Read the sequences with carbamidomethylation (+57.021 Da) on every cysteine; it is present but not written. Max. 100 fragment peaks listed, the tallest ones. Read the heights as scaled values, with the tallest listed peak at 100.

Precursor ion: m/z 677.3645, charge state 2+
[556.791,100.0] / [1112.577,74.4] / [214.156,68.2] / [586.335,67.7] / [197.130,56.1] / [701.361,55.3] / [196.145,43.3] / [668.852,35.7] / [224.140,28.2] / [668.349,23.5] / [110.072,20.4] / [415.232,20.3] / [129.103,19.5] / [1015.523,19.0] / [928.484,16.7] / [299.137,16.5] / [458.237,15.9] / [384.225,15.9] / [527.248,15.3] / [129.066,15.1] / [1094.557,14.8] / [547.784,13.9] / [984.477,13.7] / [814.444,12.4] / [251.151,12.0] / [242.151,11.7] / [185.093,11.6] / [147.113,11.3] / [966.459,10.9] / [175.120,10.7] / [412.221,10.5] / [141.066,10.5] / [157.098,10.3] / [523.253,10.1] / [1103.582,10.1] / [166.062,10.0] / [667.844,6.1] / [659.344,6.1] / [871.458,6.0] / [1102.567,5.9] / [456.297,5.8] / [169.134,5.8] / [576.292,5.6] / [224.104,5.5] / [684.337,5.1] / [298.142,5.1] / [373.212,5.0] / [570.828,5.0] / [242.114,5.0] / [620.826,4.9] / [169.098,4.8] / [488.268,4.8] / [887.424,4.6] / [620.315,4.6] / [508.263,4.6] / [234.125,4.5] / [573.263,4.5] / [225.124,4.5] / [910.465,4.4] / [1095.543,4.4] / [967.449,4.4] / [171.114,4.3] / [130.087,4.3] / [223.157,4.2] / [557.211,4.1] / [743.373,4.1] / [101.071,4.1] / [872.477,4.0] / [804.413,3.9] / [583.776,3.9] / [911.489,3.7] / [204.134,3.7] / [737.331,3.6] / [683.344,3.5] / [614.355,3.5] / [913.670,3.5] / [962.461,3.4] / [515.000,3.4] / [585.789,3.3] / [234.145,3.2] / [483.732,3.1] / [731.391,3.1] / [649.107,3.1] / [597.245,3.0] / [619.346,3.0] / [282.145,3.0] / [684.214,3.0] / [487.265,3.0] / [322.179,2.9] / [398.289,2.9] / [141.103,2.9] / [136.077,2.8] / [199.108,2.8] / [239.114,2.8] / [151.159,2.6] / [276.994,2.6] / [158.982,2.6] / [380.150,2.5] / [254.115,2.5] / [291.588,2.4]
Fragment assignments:
556.79  y11^2
1112.58  y11
214.16  a2
586.34  y5
701.36  y6
668.85  precursor-NH3^2
224.14  b2-H2O
668.35  precursor-H2O^2
129.10  y1-H2O
1015.52  y10
928.48  y9
299.14  int(PSGG)
527.25  int(PSGGLN[+0.9840])
1094.56  y11-H2O
547.78  y11-H2O^2
814.44  y7
242.15  b2
185.09  int(PS)
147.11  y1
412.22  int(PSGGL)
157.10  int(PS-CO)
523.25  b6-NH3
871.46  y8
224.10  int(PSG-H2O)
684.34  y6-NH3
373.21  y3
242.11  int(PSG)
508.26  y10^2
225.12  b2-NH3
910.47  y9-H2O
1095.54  y11-NH3
171.11  int(GL)
130.09  y1-NH3
101.07  a1
683.34  y6-H2O
322.18  b3-NH3
Peptide matches:
1. QLPSGGLN[+0.9840]GRPEK, very high
PTMs: deamidation on N8 | Chemical formula: C57H96N18O20 | Explained intensity: 61% | Backbone bonds with an ion: 9 of 12 | Protein: Geranylgeranyl transferase type-2 subunit beta (RABGGTB, P53611) | Protein positions: 223-235 | Neutral mass: 1352.714 Da

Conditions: Material from Homo sapiens was analysed. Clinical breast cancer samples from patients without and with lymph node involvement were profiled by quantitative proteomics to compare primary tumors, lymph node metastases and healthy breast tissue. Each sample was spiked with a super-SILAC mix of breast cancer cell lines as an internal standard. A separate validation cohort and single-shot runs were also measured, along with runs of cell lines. Digestion was done with trypsin. MS2 fragmentation method: HCD.